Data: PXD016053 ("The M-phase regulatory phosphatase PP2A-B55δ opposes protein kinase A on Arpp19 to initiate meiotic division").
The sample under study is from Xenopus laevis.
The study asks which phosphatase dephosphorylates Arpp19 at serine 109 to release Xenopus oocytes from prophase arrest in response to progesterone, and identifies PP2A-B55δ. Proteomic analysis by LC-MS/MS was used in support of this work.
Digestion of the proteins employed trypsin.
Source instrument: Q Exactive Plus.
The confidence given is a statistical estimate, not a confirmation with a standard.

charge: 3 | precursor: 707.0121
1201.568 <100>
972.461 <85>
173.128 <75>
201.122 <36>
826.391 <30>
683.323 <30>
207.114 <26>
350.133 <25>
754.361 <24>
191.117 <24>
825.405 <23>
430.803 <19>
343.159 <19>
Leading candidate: ISFDIDNITQFAAHQENR
Match confidence: strong, 90%
Modifications: none
Elemental formula: C92H139N27O31
Calculated mass: 2118.0130 Da
Matched intensity: 81%
Organism: Xenopus laevis
Observed mass: 2118.014 Da
Identified fragments:
173.13  a2
201.12  b2
343.16  internal IDN
350.13  internal SFD
683.32  y5
754.36  y6
825.41  y7
972.46  y8
1201.57  y10